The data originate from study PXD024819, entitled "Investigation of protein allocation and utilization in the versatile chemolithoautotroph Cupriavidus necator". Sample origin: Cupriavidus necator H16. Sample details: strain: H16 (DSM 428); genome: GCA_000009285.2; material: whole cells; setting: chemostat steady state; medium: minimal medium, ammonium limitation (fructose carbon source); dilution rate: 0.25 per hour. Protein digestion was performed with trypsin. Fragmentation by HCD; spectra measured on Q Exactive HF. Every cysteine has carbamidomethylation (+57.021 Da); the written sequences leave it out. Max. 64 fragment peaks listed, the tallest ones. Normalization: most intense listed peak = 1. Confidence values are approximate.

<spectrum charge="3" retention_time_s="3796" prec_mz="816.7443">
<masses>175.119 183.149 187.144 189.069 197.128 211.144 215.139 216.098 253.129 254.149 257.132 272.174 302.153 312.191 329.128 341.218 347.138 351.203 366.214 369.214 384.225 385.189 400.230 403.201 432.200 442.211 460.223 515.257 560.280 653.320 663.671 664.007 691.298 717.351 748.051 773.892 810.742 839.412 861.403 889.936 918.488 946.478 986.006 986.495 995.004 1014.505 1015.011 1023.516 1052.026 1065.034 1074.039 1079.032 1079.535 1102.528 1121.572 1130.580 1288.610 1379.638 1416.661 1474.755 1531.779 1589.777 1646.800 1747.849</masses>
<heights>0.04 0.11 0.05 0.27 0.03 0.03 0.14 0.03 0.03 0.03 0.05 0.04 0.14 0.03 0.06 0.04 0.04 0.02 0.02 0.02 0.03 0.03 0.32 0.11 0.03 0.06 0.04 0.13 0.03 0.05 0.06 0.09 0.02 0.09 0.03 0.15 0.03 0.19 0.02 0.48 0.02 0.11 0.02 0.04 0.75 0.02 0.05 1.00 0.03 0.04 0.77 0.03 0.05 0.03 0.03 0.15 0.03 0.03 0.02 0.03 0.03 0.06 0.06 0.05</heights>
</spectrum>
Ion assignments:
mz,ion
175.12,y1
272.17,y2
400.23,y3
515.26,y4
560.28,y9 2+
653.32,y10 2+
717.35,y11 2+
773.89,y12 2+
839.41,y13 2+
889.94,y14 2+
946.48,y15 2+
995.00,y16 2+
1023.52,y17 2+
1074.04,y18 2+
1130.58,y19 2+
189.07,b2
302.15,b3
403.20,b4
460.22,b5
1014.51,y8-H2O
1102.53,y9-NH3
1288.61,y10-NH3
1416.66,y11-NH3
986.01,y16-H2O 2+
986.50,y16-NH3 2+
1015.01,y17-NH3 2+
1065.03,y18-H2O 2+
1121.57,y19-H2O 2+
385.19,b4-H2O
442.21,b5-H2O
810.74,precursor-H2O 3+
183.15,int. PI-CO
187.14,int. LT-CO
197.13,int. LT-H2O
211.14,int. PI
215.14,int. LT
312.19,int. PIT
369.21,int. LTGP
Call: GMLTGPITMLQWSFVRDDQPR (confidence 99%)
PTMs: none; Precursor error: +0.9 ppm; Intensity explained: 85%; Cleavages seen: 15 of 20; Taxon: Cupriavidus necator; Observed mass: 2447.211 Da